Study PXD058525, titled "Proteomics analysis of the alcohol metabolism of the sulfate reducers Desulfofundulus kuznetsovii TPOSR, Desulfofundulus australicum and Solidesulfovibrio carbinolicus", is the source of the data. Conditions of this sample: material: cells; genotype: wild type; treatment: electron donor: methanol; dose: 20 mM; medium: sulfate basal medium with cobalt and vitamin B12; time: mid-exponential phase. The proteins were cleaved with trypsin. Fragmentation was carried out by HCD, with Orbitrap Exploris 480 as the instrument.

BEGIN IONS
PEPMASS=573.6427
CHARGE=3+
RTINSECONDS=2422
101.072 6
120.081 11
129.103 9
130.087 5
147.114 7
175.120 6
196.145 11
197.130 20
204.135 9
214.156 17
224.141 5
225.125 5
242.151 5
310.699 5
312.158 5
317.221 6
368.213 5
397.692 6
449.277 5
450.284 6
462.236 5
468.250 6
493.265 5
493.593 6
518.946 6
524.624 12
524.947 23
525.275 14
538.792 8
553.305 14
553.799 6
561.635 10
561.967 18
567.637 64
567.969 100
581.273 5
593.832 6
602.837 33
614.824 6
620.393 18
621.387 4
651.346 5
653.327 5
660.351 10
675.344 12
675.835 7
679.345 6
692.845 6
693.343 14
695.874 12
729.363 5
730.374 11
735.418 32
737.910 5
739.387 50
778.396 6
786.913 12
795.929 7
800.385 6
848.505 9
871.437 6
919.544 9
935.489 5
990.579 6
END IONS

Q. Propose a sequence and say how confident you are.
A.
* FPNEAGLAAIDGLFKR: 90%

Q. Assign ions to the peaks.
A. 120.081 = imm. F; 175.120 = y1; 242.151 = int. AGL; 310.699 = y5++; 368.213 = y6++; 450.284 = y3; 524.624 = y15+++; 567.969 = prec-NH3+++; 620.393 = y5; 729.363 = b7; 735.418 = y6; 737.910 = y14++; 848.505 = y7; 871.437 = b9; 919.544 = y8; 990.579 = y9